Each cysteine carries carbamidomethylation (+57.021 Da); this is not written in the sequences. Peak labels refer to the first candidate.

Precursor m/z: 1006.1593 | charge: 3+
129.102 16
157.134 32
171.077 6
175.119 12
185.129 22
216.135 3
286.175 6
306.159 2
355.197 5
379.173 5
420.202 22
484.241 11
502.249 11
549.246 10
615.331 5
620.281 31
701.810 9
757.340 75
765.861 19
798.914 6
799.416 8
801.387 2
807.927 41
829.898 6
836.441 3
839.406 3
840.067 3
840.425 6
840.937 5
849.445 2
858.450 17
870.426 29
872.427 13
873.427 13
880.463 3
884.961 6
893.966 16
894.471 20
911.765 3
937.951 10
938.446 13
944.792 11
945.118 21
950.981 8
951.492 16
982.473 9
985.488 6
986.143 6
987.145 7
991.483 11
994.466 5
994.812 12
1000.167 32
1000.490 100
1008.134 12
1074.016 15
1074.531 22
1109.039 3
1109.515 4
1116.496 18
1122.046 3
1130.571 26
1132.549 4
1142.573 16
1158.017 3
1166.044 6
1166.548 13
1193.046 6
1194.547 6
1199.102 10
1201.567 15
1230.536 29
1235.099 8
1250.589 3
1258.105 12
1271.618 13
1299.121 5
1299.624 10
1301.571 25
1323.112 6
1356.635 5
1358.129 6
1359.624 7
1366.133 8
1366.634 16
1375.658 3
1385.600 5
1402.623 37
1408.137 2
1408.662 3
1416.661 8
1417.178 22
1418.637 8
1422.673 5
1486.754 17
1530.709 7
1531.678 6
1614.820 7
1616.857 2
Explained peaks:
y1 175.119
y2 306.159
y3 420.202
y4 549.246
y5 620.281
y6 757.340
y6^2+ 379.173
y7 870.426
y9 1116.496
y10 1230.536
y11 1301.571
y12 1402.623
y12^2+ 701.810
y13 1530.709
y13^2+ 765.861
y14^2+ 829.898
y15^2+ 873.427
y16^2+ 937.951
y19^2+ 1109.039
y20^2+ 1166.044
y21^2+ 1201.567
y22^2+ 1258.105
y24^2+ 1366.133
y25^2+ 1416.661
y26^3+ 982.473
b2 185.129
b3 286.175
b5 502.249
b6 615.331
b11 1142.573
b12 1271.618
b14 1486.754
b15 1614.820
b15^2+ 807.927
b16^2+ 858.450
b17^2+ 893.966
b18^2+ 950.981
b20^2+ 1074.016
b21^2+ 1130.571
b22^2+ 1199.102
b24^2+ 1299.121
y12-17 1385.600
y21-17^2+ 1193.046
y25-17^2+ 1408.137
b4-18 355.197
b5-18 484.241
b15-18^2+ 798.914
b15-17^2+ 799.416
b16-18^2+ 849.445
b17-18^2+ 884.961
b21-17^2+ 1122.046
a2 157.134
parent-18^3+ 1000.167
parent-17^3+ 1000.490
int. SK 216.135
b17^2+ isotope 894.471
y16^2+ isotope 938.446
y20^2+ isotope 1166.548
b24^2+ isotope 1299.624
y24^2+ isotope 1366.634
Putative peptide: ALTSELANARDESKKTANDMIHAENMR - 0.99
Modified residues: none | Error: +1.9 ppm | Explained intensity: 77% | Backbone bonds with an ion: 22 of 26 | Taxon: Homo sapiens | Measured neutral mass: 3015.456 Da | Order not fixed by the main ion series: S4-E5, A9-D11, D19-M20

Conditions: Material from Homo sapiens was analysed. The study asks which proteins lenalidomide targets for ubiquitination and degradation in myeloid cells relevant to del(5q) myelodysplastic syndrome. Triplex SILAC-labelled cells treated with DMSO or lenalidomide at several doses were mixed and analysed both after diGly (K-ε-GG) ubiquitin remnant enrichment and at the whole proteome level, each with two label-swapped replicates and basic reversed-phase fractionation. Conditions of this sample: extract: whole proteome; method: triplex SILAC (light/medium/heavy), basic reversed-phase fractionation, Q Exactive; silac mix: light DMSO, medium lenalidomide 1 uM, heavy lenalidomide 10 uM; fraction: 03. Peptides were produced with trypsin as the protease. Fragmentation used: HCD.